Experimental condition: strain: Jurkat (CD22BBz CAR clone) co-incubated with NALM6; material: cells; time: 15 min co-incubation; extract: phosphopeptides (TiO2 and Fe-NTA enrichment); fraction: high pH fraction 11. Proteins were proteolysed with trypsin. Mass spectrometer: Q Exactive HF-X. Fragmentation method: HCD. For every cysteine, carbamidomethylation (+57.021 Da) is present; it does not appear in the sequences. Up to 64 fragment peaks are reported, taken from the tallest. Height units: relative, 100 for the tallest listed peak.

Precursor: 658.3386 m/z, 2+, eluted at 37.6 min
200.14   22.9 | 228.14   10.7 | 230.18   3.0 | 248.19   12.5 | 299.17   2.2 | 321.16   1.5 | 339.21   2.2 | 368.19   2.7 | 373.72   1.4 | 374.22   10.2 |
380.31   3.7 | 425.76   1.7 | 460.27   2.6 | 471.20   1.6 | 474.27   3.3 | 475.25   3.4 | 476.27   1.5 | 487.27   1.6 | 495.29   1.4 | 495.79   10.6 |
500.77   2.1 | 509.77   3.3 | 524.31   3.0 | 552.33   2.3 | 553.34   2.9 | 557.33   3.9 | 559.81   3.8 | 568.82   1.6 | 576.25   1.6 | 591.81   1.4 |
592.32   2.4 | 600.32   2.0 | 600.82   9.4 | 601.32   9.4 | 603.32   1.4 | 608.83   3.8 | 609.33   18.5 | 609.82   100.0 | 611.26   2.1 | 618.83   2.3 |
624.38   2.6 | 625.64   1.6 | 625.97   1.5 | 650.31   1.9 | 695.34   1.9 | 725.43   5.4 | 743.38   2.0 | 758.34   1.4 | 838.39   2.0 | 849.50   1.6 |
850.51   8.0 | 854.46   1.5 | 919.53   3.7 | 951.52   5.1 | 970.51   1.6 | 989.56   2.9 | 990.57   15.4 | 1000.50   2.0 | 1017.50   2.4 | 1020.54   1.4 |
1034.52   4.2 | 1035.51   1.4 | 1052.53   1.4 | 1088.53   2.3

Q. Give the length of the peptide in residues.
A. It has 11 residues.

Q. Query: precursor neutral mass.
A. The value is 1314.663 Da, the product of (m/z − 1.00728) and 2.

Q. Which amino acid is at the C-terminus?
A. Lysine, written K.

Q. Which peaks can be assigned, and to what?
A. {"y2+ +PK(+4)": 248.19, "y3+ +K(+4)": 380.31, "y7+": 850.51, "y7++": 425.76, "y8+ +S(ph)": 1017.50, "y9+ +A": 1088.53, "y10++ +L": 601.32, "b2+ +NL": 228.14, "b3+ +A": 299.17, "y2-H2O+": 230.18, "y8-H3PO4+": 919.53, "y8-NH3+": 1000.50, "y8-H3PO4++": 460.27, "y9-H3PO4+": 990.57, "y9-H3PO4++": 495.79, "y10-H3PO4++": 552.33, "y10-H2O++": 592.32, "b4-H3PO4+": 368.19, "b8-H3PO4+": 838.39, "b9-H3PO4+": 970.51, "a2+": 200.14, "int(PNCV)": 471.20, "int(PNCVK(+4))": 603.32}

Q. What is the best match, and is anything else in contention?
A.
* NLAS(ph)PNCVK(+4)PK(+4) [firm]

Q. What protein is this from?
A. E3 ubiquitin-protein ligase Praja-1 (PJA1, Q8NG27), residues 262 to 272.

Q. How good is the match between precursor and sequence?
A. The deviation from the calculated m/z of 658.3376 is +1.5 ppm.

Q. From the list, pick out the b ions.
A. b2 and b3.

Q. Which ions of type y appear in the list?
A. y2, y3, y7, y8, y9 and y10.